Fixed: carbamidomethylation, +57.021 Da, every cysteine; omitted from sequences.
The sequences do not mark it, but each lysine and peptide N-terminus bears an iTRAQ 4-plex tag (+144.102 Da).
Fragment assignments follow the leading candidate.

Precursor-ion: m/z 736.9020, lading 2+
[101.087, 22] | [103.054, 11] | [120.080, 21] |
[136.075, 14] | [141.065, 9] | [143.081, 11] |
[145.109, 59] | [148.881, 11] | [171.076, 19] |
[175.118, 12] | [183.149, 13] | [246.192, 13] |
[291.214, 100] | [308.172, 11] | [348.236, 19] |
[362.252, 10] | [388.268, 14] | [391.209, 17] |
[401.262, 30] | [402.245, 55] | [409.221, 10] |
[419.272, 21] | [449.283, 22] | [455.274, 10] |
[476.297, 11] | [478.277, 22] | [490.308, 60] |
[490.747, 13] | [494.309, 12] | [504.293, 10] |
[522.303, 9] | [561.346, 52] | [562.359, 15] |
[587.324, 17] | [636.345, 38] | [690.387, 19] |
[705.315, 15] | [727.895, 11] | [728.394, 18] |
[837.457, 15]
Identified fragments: {"y(1) +K": 291.214, "y(2) +Q": 419.272, "y(3) +A": 490.308, "y(4) +A": 561.346, "y(5) +E": 690.387, "y(6) +F": 837.457, "b(1) +Y": 308.172, "b(2) +T": 409.221, "b(3) +L": 522.303, "b(4) +N": 636.345, "y(2)-H2O": 401.262, "y(2)-NH3": 402.245, "b(2)-H2O": 391.209, "b(3)-H2O": 504.293, "a(3)": 494.309, "precursor-H2O(2+)": 727.895, "precursor-NH3(2+)": 728.394, "int AA": 143.081, "F immonium": 120.080, "Y immonium": 136.075, "whole tag": 145.109}
Match: YTLNFEAAQK - secure, 99%
Modified residues: only the fixed ones
Chemical formula: C62[13C]6H105N15[15N]2O19
Share of listed intensity explained: 68%
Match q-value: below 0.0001

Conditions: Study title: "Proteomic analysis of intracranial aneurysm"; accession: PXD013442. Taxon: Homo sapiens. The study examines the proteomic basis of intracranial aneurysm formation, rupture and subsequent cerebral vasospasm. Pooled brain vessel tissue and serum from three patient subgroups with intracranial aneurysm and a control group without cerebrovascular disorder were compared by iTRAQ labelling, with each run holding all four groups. Sample conditions: material: brain vessel tissue; groups in itraq mix: control and three intracranial aneurysm subgroups (pooled). The digesting enzyme was trypsin. Fragmentation: HCD; instrument: LTQ Orbitrap.